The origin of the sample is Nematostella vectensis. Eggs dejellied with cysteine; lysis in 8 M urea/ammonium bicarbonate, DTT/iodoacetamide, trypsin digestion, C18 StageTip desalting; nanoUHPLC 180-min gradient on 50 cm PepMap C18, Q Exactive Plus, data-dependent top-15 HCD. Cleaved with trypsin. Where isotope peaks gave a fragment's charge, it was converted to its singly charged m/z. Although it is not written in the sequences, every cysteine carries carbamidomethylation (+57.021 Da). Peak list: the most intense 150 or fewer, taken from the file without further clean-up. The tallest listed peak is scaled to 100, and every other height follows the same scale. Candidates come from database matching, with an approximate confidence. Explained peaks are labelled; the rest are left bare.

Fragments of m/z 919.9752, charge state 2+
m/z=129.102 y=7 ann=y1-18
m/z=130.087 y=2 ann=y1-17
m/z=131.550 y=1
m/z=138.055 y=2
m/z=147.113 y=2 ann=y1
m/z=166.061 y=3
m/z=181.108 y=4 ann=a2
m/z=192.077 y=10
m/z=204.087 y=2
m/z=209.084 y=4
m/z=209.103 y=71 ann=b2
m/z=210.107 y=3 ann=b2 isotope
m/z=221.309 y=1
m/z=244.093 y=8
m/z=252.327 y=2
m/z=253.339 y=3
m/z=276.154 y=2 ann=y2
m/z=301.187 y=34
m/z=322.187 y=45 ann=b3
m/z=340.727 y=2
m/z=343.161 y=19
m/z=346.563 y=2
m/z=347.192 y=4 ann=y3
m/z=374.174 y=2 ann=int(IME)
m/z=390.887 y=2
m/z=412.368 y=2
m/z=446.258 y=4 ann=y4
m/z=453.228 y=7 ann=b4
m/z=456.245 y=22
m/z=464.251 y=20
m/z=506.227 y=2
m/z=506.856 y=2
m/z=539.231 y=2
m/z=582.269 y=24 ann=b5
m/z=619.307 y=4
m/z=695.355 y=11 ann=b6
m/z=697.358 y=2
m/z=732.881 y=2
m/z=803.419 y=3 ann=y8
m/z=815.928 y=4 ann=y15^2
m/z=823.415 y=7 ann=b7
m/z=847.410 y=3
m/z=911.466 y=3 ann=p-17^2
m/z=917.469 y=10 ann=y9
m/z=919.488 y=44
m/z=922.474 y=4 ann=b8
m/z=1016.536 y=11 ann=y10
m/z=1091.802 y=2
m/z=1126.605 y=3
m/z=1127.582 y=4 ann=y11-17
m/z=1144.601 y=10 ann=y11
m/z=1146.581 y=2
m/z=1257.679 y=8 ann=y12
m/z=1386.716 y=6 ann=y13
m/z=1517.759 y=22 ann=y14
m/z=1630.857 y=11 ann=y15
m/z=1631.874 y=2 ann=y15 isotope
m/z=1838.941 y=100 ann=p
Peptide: AHIMEIQVNGGKDVAEK 99%
Modifications: none
Theoretical neutral mass: 1837.9356 Da
Precursor mass error: +0.1 ppm
Cleavages seen: 12 of 16
Protein: 60S ribosomal protein L3 (NEMVEDRAFT_v1g237519, A7SU78)
Location: 178-194
Protein's organism: Nematostella vectensis
Observed mass: 1837.936 Da